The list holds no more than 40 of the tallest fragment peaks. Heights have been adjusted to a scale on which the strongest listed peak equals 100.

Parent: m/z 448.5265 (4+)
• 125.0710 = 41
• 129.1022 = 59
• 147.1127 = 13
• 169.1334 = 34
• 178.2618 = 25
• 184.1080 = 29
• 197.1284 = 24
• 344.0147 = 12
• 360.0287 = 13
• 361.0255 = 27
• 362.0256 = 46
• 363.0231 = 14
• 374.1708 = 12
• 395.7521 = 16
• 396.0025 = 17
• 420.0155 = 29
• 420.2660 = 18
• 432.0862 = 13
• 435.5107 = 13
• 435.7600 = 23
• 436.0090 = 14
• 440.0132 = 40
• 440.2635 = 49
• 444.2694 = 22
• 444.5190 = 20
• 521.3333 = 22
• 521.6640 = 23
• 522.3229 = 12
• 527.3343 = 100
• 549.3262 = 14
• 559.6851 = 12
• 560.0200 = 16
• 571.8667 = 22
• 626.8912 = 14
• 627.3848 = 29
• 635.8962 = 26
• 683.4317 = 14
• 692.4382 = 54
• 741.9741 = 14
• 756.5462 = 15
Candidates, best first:
  NPPVIQEEKPKKKKK: secure, 99%
Formula: C81H143N23O22
Mass error: -0.5 ppm
Share of listed intensity explained: 53%
Bonds covered: 8 of 14
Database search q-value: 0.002
Source protein: Protein disulfide-isomerase A3 (PDIA3, P30101)
Location: 486-500
Labelled peaks: y13³⁺ = 527.3343 | y1-H2O = 129.1022 | y11²⁺ = 692.4382 | y10-NH3²⁺ = 627.3848 | a2 = 184.1080 | y14⁴⁺ = 420.0155 | y10²⁺ = 635.8962 | y9²⁺ = 571.8667 | p-NH3⁴⁺ = 444.2694 | p-NH3⁴⁺ isotope = 444.5190 | y14⁴⁺ isotope = 420.2660 | y13⁴⁺ isotope = 396.0025 | y13⁴⁺ = 395.7521 | y14³⁺ isotope = 560.0200 | y6 = 756.5462 | y10-H2O²⁺ = 626.8912 | y11-H2O²⁺ = 683.4317 | y12²⁺ = 741.9741 | y1 = 147.1127 | y14³⁺ = 559.6851

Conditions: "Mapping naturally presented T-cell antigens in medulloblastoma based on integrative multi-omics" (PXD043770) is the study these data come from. Sample origin: Homo sapiens. Sample details: material: brain tumor tissue; clinical group: medulloblastoma; extract: HLA class II immunoprecipitation (Tü39 and L243). These peptides were analyzed without prior protease digestion. Note that the data were acquired on Orbitrap Fusion Lumos with HCD fragmentation.